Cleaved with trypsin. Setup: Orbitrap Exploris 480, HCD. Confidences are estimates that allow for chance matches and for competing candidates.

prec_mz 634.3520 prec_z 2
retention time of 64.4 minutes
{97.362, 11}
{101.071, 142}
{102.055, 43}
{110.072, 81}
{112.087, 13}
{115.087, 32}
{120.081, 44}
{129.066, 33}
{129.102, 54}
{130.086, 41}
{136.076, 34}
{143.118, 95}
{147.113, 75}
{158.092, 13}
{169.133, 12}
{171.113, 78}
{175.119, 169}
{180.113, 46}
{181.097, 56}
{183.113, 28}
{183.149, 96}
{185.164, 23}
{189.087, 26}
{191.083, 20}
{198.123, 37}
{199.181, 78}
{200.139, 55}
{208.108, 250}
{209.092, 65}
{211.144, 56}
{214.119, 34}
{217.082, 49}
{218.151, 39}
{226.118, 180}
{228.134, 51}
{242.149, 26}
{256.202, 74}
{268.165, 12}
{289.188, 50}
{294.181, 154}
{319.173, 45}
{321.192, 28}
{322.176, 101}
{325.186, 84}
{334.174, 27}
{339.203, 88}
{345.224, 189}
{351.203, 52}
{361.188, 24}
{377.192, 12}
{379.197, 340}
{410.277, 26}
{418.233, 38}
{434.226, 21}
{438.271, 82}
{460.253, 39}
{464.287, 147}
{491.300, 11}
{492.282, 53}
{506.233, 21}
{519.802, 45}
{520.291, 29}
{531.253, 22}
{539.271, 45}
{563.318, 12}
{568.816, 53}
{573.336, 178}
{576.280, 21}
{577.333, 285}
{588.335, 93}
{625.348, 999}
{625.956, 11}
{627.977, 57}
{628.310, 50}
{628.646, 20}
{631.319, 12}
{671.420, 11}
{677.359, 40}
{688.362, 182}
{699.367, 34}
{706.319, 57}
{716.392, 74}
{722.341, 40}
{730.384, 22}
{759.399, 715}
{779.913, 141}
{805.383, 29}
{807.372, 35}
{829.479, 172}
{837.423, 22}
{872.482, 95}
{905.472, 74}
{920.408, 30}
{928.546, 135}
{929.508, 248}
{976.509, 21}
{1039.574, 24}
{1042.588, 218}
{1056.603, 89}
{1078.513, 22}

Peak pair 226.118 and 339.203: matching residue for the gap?
Peak-to-peak difference 113.085; matches leucine or isoleucine (L/I), residue mass 113.084.

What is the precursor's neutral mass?
Taking the proton mass 1.00728 off the m/z and then multiplying by 2 gives 1266.689 Da.

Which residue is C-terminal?
Arginine [R].

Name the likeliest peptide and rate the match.
1. QPLGIADLDAVR - almost certain, 99%

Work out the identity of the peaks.
625.348: precursor-H2O++
759.399: y7
379.197: b4-NH3
208.108: b2-H2O
929.508: y9
1042.588: y10
345.224: y3
688.362: y6
226.118: b2
573.336: y5
175.119: y1
101.071: a1
322.176: b3-NH3
183.149: PL-CO internal
872.482: y8
143.118: LG-CO internal
339.203: b3
171.113: LG internal
905.472: b9-H2O
209.092: b2-NH3
211.144: PL internal
492.282: b5-NH3
677.359: b7-H2O
460.253: y4
198.123: a2
321.192: b3-H2O
242.149: GIA internal
976.509: b10-H2O
112.087: imm(R-NH3)
158.092: y1-NH3
268.165: PLG internal
563.318: b6-NH3
491.300: b5-H2O